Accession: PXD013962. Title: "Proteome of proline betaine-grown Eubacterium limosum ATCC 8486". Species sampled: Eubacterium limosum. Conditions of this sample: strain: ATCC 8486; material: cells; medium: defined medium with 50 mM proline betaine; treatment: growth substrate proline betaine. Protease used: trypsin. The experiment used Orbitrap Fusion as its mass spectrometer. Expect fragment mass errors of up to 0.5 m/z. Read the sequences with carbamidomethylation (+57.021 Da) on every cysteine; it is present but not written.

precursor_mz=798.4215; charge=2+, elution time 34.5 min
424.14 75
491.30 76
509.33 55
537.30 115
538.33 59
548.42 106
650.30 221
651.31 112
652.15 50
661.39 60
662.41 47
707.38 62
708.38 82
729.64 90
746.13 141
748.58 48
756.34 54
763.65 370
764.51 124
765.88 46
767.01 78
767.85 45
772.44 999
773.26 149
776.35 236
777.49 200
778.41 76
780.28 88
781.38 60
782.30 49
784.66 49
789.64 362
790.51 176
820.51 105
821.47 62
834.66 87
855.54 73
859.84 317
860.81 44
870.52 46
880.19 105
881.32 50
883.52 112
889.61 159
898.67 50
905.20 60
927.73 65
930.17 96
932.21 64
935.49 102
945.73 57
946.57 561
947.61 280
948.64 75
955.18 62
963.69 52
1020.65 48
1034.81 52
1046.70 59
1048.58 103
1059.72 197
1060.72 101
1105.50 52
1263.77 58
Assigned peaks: y(5) at 491.30 | y(6) at 548.42 | y(7) at 661.39 | y(8) at 776.35 | y(9) at 889.61 | y(10) at 946.57 | y(11) at 1059.72 | b(3) at 424.14 | b(4) at 537.30 | b(5) at 650.30 | b(6) at 707.38 | b(7) at 820.51 | b(8) at 935.49 | b(9) at 1048.58 | b(10) at 1105.50 | b(12) at 1263.77 | a(4) at 509.33 | precursor-18^2+ at 789.64 | b(5) M+1 at 651.31 | b(7) M+1 at 821.47 | y(10) M+1 at 947.61 | y(11) M+1 at 1060.72
Top hit: MEYLIGLDLGTGSVK (secure)
PTMs: none; Chemical formula: C71H118N16O23S; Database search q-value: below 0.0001; Order not fixed by the main ion series: M1-Y3, T11-G12, S13-K15